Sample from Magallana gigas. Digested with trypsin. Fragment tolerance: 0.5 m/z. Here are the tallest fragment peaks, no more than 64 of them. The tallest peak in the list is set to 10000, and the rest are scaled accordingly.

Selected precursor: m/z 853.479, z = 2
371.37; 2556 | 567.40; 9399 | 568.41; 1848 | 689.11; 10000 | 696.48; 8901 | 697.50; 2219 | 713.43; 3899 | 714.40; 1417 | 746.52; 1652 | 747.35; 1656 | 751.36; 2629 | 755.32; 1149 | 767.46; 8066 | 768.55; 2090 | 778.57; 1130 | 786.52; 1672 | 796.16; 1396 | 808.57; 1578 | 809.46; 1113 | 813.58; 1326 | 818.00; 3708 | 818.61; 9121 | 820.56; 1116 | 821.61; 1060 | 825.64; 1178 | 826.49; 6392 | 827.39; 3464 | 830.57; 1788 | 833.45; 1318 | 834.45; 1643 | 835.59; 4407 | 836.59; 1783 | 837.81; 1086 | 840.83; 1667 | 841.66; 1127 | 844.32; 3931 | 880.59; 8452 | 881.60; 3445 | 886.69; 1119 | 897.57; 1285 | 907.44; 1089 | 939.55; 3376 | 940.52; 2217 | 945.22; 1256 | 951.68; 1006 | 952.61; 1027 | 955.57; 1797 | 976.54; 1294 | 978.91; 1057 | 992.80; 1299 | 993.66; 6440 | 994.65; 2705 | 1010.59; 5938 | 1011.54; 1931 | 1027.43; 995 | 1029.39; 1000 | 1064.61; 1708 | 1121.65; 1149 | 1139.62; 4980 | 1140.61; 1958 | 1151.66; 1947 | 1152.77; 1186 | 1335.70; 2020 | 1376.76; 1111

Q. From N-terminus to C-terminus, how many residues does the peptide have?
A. Its length is 16 residues.

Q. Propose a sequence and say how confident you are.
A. ITDPQSAILAEPVPVR (prob. 99%)

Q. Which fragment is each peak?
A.
m/z 371.37: y3
m/z 567.40: y5
m/z 696.48: y6
m/z 767.46: y7
m/z 880.59: y8
m/z 993.66: y9
m/z 1064.61: y10
m/z 1151.66: y11
m/z 1376.76: y13
m/z 689.11: y13(2+)
m/z 746.52: y14(2+)
m/z 713.43: b7
m/z 826.49: b8
m/z 939.55: b9
m/z 1010.59: b10
m/z 1139.62: b11
m/z 1335.70: b13
m/z 1121.65: b11-18
m/z 844.32: precursor-18(2+)
m/z 568.41: y5 13C
m/z 697.50: y6 13C
m/z 714.40: b7 13C
m/z 768.55: y7 13C
m/z 827.39: b8 13C
m/z 881.60: y8 13C
m/z 940.52: b9 13C
m/z 994.65: y9 13C
m/z 1011.54: b10 13C
m/z 1140.61: b11 13C
m/z 1152.77: y11 13C

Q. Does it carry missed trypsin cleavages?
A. Count: 0.

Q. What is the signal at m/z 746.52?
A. The ion y14(2+) accounts for m/z 746.52: the last 14 residues (DPQSAILAEPVPVR), charge 2+.

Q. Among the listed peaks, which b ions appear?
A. b7, b8, b9, b10, b11 and b13.

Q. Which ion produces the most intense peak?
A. m/z 689.11 is labelled y13(2+), which refers to the last 13 residues (PQSAILAEPVPVR), charge 2+.